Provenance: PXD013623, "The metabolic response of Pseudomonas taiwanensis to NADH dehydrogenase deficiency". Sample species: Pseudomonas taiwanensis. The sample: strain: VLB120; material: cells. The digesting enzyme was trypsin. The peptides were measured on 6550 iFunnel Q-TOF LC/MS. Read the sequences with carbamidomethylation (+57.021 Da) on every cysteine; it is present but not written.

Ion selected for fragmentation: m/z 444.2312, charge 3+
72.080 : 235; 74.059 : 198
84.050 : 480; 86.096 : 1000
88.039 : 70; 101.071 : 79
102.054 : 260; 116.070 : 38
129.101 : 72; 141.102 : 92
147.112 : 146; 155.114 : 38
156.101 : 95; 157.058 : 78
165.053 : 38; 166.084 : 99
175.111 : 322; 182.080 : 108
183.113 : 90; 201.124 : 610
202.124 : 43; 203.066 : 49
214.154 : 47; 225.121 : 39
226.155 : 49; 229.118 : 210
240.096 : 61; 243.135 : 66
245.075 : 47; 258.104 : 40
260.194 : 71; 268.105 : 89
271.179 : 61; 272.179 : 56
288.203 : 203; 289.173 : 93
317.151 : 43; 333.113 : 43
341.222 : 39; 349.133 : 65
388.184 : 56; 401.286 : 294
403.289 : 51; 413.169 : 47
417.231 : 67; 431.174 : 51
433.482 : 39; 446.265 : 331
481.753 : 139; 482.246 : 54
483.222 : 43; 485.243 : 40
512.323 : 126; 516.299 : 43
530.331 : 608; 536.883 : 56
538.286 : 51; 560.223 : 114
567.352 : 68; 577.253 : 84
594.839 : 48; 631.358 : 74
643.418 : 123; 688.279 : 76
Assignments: {"y2": 288.203, "y3": 401.286, "y4": 530.331, "y5": 643.418, "b2": 229.118, "b4": 431.174, "b5": 560.223, "b6": 688.279, "y2-NH3": 271.179, "y4-H2O": 512.323, "b4-H2O": 413.169, "a1": 88.039, "a2": 201.124, "int. SD": 203.066, "int. IE-H2O": 225.121, "int. IE": 243.135, "int. DE": 245.075, "imm L/I": 86.096, "imm Q": 101.071, "imm E": 102.054}
Possible identities:
1. DLSDEQIEILR: firm
Elemental formula: C56H95N15O22 | Calculated mass: 1329.6776 Da | Precursor error: -4.4 ppm | Matched intensity: 50% | Source protein: Small ribosomal subunit protein uS13 (rpsM, A0ABR6VE50) | Residues the ladder does not order: D1-L2, S3-D4, L10-R11